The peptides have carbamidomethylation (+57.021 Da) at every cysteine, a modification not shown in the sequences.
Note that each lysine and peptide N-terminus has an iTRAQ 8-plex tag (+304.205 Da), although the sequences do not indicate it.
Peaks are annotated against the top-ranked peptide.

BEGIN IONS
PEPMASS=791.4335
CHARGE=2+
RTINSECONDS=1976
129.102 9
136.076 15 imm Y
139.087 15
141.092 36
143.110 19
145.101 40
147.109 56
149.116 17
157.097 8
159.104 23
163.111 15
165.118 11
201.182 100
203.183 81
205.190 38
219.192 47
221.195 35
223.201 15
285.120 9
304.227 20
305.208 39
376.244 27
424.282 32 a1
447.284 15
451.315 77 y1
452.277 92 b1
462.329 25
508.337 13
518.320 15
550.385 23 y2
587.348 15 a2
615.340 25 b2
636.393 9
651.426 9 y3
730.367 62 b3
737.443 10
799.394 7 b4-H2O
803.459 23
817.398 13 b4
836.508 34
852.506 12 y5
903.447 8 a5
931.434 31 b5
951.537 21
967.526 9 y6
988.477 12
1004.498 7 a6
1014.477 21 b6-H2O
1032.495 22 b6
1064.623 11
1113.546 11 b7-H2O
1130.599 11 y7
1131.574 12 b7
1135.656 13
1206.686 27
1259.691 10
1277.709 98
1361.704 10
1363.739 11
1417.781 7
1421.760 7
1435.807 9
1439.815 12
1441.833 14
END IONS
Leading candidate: FYDSNTVK
Estimated probability: 99%
Formula: C58[13C]14H112N16[15N]2O21
Monoisotopic mass: 1580.8660 Da
Precursor error: -8.6 ppm
Share of listed intensity explained: 33%
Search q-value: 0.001
Observed mass: 1580.852 Da

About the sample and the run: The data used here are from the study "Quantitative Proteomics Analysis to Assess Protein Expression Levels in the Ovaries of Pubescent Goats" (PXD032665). Species: Capra hircus. Conditions of this sample: strain: Anhui white goat; material: ovary; itraq mix: prepubertal and pubertal ovaries. Digestion enzyme: trypsin. Instrument of acquisition: Q Exactive HF.